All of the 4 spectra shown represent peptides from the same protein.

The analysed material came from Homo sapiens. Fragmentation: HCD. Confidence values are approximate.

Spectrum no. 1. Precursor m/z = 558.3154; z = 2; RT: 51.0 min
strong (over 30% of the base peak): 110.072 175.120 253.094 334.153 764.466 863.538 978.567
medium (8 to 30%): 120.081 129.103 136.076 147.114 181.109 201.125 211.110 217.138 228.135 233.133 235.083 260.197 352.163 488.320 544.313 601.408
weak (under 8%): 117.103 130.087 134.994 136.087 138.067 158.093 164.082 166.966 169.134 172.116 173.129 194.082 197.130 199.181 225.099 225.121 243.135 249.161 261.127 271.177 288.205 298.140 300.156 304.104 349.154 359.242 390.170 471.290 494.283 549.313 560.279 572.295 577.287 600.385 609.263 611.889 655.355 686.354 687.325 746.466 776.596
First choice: HDVYISLIR 0.99
Marked peaks: 110.072 = immonium H, 136.076 = immonium Y, 158.093 = y1-NH3+, 173.129 = internal IS-CO, 175.120 = y1+, 201.125 = internal IS, 225.099 = a2+, 235.083 = b2-H2O+, 253.094 = b2+, 271.177 = y2-NH3+, 288.205 = y2+, 334.153 = b3-H2O+, 352.163 = b3+, 471.290 = y4-NH3+, 488.320 = y4+, 549.313 = parent-H2O++, 601.408 = y5+, 746.466 = y6-H2O+, 764.466 = y6+, 863.538 = y7+, 978.567 = y8+

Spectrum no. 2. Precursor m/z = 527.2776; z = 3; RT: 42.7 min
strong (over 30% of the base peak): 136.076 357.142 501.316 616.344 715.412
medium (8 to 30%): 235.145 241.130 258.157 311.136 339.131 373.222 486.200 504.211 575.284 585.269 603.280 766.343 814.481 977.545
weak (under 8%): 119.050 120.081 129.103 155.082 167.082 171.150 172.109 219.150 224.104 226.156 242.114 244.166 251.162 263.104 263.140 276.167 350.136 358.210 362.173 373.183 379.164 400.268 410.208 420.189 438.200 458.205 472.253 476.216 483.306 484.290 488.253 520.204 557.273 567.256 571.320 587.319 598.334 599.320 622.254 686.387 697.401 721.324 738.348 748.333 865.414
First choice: PGSDFVYVVDTRPK 0.99
Marked peaks: 120.081 = immonium F, 129.103 = y1-H2O+, 136.076 = immonium Y, 155.082 = b2+, 224.104 = b3-H2O+, 226.156 = y2-H2O+, 235.145 = internal VY-CO, 242.114 = b3+, 244.166 = y2+, 251.162 = y4++, 258.157 = internal TR, 263.104 = internal DF, 263.140 = internal VY, 339.131 = b4-H2O+, 350.136 = internal SDF, 357.142 = b4+, 358.210 = y6++, 362.173 = internal DFV, 373.183 = internal DTR, 400.268 = y3+, 410.208 = internal FVY, 472.253 = internal VDTR, 476.216 = a5+, 483.306 = y4-H2O+, 484.290 = y4-NH3+, 486.200 = b5-H2O+, 501.316 = y4+, 504.211 = b5+, 575.284 = a6+, 585.269 = b6-H2O+, 598.334 = y5-H2O+, 599.320 = y5-NH3+, 603.280 = b6+, 616.344 = y5+, 697.401 = y6-H2O+, 715.412 = y6+, 738.348 = a7+, 748.333 = b7-H2O+, 766.343 = b7+, 814.481 = y7+, 865.414 = b8+, 977.545 = y8+

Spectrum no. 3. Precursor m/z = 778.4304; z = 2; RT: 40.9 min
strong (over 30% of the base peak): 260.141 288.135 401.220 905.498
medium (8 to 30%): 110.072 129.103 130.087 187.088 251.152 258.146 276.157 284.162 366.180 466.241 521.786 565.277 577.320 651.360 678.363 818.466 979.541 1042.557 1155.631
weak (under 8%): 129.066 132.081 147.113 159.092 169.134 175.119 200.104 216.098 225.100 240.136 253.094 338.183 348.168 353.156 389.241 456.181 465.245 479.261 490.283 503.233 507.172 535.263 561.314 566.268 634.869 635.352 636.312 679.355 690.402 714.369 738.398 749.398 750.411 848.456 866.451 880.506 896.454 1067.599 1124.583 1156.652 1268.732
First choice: TWILHSQISTIEK 0.99
Marked peaks: 110.072 = immonium H, 129.103 = y1-H2O+, 130.087 = y1-NH3+, 147.113 = y1+, 159.092 = immonium W, 216.098 = internal SQ, 225.100 = internal HS, 251.152 = internal LH, 258.146 = y2-H2O+, 260.141 = a2+, 276.157 = y2+, 288.135 = b2+, 338.183 = internal LHS, 353.156 = internal HSQ, 389.241 = y3+, 401.220 = b3+, 466.241 = internal LHSQ, 490.283 = y4+, 521.786 = y9++, 577.320 = y5+, 634.869 = y11++, 651.360 = b5+, 690.402 = y6+, 738.398 = b6+, 818.466 = y7+, 848.456 = b7-H2O+, 866.451 = b7+, 905.498 = y8+, 979.541 = b8+, 1042.557 = y9+, 1155.631 = y10+, 1268.732 = y11+

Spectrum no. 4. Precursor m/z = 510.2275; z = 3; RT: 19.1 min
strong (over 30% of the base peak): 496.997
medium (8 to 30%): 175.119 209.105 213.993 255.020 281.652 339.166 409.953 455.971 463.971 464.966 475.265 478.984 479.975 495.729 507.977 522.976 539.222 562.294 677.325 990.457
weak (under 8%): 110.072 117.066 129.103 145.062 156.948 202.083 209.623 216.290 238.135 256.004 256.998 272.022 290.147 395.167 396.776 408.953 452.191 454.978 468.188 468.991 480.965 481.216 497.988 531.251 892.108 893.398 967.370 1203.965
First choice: SGGEHAPSEDSGKDR 0.99
Marked peaks: 110.072 = immonium H, 117.066 = a2+, 145.062 = b2+, 175.119 = y1+, 202.083 = b3+, 209.623 = y3++, 238.135 = y4++, 281.652 = y5++, 290.147 = y2+, 339.166 = y6++, 395.167 = internal GEHA, 468.188 = b5+, 475.265 = y4+, 481.216 = y14+++, 495.729 = y9++, 531.251 = y10++, 539.222 = b6+, 562.294 = y5+, 677.325 = y6+, 893.398 = y8+, 967.370 = b10+, 990.457 = y9+

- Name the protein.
  Phosphatidylinositol-3-phosphate phosphatase MTMR7 (MTMR7, Q9Y216).

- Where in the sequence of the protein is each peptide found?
  TWILHSQISTIEK (48-60), HDVYISLIR (91-99), PGSDFVYVVDTRPK (231-244), SGGEHAPSEDSGKDR (636-650).

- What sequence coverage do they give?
  The peptides cover 51 of the 660 residues, i.e. 8%.